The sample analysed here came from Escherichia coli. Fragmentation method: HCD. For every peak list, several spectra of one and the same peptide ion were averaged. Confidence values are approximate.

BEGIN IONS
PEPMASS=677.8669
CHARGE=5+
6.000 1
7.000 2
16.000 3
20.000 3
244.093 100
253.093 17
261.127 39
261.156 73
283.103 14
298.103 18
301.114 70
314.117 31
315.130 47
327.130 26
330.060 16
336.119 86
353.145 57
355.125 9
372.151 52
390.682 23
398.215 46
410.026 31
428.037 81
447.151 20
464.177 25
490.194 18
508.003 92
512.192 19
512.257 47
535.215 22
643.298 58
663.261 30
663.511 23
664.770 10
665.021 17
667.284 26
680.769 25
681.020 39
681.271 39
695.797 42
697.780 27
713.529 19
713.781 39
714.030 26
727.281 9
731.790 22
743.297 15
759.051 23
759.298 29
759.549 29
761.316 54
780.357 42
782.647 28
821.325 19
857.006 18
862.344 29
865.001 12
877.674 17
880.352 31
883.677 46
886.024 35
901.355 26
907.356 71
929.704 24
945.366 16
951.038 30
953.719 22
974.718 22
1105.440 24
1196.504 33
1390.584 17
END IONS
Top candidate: YGDQAMAGMDHSQM(ox)MGHMGHGNMNHMNHGGK (prob. 25%) or YGDQAMAGMDHSQMM(ox)GHMGHGNMNHMNHGGK (prob. 25%) or YGDQAMAGM(ox)DHSQMMGHMGHGNMNHMNHGGK (prob. 25%) or YGDQAM(ox)AGMDHSQMMGHMGHGNMNHMNHGGK (prob. 20%)
The doubt is over which residue is modified.
Protein: Multicopper oxidase CueO (cueO, P36649); Taxon: Escherichia coli
Ions assigned (first sequence):
| m/z | ion |
|---|---|
| 261.156 | y3+ |
| 301.114 | int. GDQ |
| 315.130 | int. DQA |
| 336.119 | b3+ |
| 372.151 | int. GDQA |
| 390.682 | y7++ |
| 398.215 | y4+ |
| 447.151 | b4-NH3+ |
| 464.177 | b4+ |
| 512.257 | y5+ |
| 535.215 | b5+ |
| 643.298 | y6+ |
| 667.284 | y12++ |
| 695.797 | y13++ |
| 761.316 | y14++ |
| 780.357 | y7+ |
| 782.647 | y21+++ |
| 821.325 | y15-NH3++ |
| 883.677 | y24+++ |
| 907.356 | y25+++ |
| 951.038 | y26+++ |
| 974.718 | y27+++ |
| 1196.504 | y11+ |
| 1390.584 | y13+ |